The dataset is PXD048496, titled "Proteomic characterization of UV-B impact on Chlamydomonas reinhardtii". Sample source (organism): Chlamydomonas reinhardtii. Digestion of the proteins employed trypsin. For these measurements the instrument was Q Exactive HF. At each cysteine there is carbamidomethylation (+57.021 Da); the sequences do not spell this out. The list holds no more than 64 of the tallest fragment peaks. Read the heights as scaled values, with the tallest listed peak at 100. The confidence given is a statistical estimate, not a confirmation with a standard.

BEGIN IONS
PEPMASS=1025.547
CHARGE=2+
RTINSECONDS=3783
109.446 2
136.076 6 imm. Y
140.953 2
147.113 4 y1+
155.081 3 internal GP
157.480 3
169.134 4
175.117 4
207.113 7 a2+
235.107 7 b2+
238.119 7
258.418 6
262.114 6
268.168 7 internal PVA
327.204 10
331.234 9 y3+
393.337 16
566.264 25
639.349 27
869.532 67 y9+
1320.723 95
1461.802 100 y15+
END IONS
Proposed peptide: AYTGPVAAATYDGPTALVLAK (high, 90%)
Monoisotopic mass: 2049.0783 Da
Share of listed intensity explained: 50%
Bonds covered: 5 of 20
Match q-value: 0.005
Source protein: Tim44-like domain-containing protein (CHLRE_16g660800v5, A0A2K3CTI6)
Residues: 151-171